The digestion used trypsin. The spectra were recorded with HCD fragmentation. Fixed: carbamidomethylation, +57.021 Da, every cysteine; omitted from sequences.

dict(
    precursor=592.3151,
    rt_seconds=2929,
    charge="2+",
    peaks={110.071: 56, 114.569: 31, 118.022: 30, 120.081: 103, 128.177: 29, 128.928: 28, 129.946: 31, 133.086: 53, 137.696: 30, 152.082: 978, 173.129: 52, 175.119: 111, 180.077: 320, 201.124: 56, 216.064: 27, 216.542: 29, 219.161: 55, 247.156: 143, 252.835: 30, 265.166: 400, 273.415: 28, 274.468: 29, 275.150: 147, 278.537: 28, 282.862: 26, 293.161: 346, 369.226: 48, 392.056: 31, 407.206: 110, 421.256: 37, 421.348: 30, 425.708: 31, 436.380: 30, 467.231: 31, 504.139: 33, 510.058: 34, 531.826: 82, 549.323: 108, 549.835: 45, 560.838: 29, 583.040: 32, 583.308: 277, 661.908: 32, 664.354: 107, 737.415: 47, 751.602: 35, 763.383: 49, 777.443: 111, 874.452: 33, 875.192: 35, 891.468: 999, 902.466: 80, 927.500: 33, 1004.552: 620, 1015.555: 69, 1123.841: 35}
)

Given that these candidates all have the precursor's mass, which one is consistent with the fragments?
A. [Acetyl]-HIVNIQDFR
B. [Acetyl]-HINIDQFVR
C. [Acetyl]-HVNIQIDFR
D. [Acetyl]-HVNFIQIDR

B; [Acetyl]-HINIDQFVR. Per candidate, the matched b and y ions number 5 for A, 8 for B, 3 for C and 3 for D.

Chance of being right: 99%
Ion assignments: 110.071 imm H, 120.081 imm F, 152.082 a1+, 175.119 y1+, 180.077 b1+, 265.166 a2+, 275.150 b2-H2O+, 293.161 b2+, 407.206 b3+, 421.256 y3+, 583.308 parent-H2O++, 763.383 b6+, 874.452 y7-NH3+, 891.468 y7+, 1004.552 y8+